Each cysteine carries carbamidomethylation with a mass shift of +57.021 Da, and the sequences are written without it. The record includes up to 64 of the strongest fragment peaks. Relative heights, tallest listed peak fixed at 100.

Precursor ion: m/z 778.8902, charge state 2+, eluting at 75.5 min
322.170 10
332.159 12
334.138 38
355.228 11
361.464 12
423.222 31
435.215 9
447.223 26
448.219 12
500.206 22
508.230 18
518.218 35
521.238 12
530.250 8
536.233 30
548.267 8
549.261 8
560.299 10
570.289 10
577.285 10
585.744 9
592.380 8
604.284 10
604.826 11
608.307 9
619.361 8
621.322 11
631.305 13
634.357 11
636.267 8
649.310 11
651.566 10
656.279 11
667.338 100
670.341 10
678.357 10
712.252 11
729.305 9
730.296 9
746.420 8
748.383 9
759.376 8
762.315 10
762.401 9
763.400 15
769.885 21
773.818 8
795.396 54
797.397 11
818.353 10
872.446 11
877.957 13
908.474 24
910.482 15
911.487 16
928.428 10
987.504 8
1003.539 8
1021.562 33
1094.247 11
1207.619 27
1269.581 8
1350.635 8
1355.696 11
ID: TTFGELIQPFFEK
P(correct): 0.99
Alternative assignments: none found
Modified residues: none
Order not shown by the fragments: T1-F3, G4-E5, F11-K13
Identified fragments: 322.170 (a3); 332.159 (b3-H2O); 334.138 (int(FGE)); 355.228 (int(LIQ)); 423.222 (y3); 447.223 (int(FGEL)); 518.218 (b5-H2O); 521.238 (int(PFFE)); 536.233 (b5); 570.289 (y4); 621.322 (a6); 631.305 (b6-H2O); 649.310 (b6); 667.338 (y5); 762.401 (b7); 769.885 (precursor-H2O(2+)); 795.396 (y6); 872.446 (b8-H2O); 908.474 (y7); 987.504 (b9); 1003.539 (y8-H2O); 1021.562 (y8); 1207.619 (y10)

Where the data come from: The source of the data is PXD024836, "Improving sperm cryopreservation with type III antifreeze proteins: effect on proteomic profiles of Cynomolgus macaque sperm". Sample details: organism: Macaca fascicularis; material: sperm. Proteins were subjected to digestion with trypsin. The mass spectrometer was timsTOF Pro.